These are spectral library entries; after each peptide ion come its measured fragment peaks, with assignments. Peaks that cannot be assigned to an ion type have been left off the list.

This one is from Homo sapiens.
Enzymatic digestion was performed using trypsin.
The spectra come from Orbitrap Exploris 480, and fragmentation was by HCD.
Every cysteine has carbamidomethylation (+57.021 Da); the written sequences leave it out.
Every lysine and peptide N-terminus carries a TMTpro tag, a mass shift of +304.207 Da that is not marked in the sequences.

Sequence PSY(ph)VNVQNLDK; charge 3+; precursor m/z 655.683
101.071 | 18 (Q immonium)
186.124 | 10 (int VN-28)
200.139 | 9 (int VQ-28)
214.119 | 19 (int VN)
216.042 | 32 (Y(ph) immonium)
228.134 | 13 (int VQ)
243.109 | 11 (int QN)
305.214 | 22 (whole tag)
451.320 | 57 (y1)
452.265 | 7 (y5-18(2+))
471.288 | 21 (b2-18)
489.299 | 23 (b2)
548.336 | 5 (y2-18)
566.347 | 95 (y2)
679.431 | 30 (y3)
704.334 | 6 (a3)
714.318 | 34 (b3-18)
732.329 | 100 (b3)
776.447 | 12 (y4-17)
793.474 | 42 (y4)
803.402 | 13 (a4)
831.397 | 57 (b4)
904.506 | 15 (y5-17)
917.445 | 11 (a5)
921.533 | 7 (y5)
945.440 | 95 (b5)
1016.514 | 11 (a6)
1044.509 | 29 (b6)
Match confidence: very strong, 99%